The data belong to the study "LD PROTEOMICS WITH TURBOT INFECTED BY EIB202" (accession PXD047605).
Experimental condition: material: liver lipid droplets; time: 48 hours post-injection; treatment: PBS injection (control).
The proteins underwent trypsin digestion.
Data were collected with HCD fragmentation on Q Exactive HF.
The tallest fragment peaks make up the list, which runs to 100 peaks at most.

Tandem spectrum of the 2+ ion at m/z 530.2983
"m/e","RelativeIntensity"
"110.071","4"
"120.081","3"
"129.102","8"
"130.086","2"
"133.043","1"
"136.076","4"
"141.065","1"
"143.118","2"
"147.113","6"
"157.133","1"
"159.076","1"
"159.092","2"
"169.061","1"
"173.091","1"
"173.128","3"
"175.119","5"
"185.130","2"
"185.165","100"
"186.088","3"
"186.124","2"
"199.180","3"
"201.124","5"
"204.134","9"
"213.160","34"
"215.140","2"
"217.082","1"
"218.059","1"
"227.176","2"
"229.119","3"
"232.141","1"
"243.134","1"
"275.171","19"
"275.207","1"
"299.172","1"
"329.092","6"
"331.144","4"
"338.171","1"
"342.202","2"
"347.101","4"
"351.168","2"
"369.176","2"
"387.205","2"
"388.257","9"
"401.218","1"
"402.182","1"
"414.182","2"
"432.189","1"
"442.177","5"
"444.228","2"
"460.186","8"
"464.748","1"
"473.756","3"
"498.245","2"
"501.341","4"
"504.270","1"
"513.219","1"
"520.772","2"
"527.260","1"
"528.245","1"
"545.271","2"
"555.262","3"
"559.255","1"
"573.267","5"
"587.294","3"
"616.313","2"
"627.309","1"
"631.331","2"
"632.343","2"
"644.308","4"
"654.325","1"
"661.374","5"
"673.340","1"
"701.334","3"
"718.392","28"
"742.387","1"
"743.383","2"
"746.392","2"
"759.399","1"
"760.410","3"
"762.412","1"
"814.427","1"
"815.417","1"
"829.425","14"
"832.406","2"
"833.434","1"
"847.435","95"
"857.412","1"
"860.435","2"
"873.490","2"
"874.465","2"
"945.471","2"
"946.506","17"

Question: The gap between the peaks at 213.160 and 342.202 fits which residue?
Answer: The gap amounts to 129.042; the matching residue is glutamate (E) at residue mass 129.043.

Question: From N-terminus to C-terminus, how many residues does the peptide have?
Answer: Number of residues: 10.

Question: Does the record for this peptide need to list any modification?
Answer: Yes. Reportable: carbamidomethylation on C5.

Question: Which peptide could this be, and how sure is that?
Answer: LVEGC(+57.02)LIAGK (confident)

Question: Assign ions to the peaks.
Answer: 147.113: y1 +K; 204.134: y2 +G; 275.171: y3 +A; 388.257: y4 +I; 501.341: y5 +L; 661.374: y6 +C(+57.02); 718.392: y7 +G; 847.435: y8 +E; 946.506: y9 +V; 473.756: y9++; 213.160: b2 +LV; 342.202: b3 +E; 559.255: b5 +GC(+57.02); 129.102: y1-H2O; 130.086: y1-NH3; 186.124: y2-H2O; 829.425: y8-H2O; 464.748: y9-H2O++; 654.325: b6-H2O; 185.165: a2; 157.133: int. IA-CO; 185.130: int. IA; 199.180: int. LI-CO; 201.124: int. VE-CO; 218.059: int. GC(+57.02); 227.176: int. LI; 229.119: int. VE; 329.092: int. EGC(+57.02)-H2O; 331.144: int. GC(+57.02)L; 347.101: int. EGC(+57.02); 387.205: int. C(+57.02)LI; 444.228: int. GC(+57.02)LI; 460.186: int. EGC(+57.02)L; 133.043: immonium C(cam)

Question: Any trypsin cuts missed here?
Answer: Count: 0.

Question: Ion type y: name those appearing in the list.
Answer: y1, y2, y3, y4, y5, y6, y7, y8 and y9.

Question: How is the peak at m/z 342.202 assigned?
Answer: Ion b3 is the peak at m/z 342.202: the first 3 residues (LVE), charge 1+.

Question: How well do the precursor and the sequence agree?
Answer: From the calculated m/z, 530.2970, an error of +2.5 ppm follows.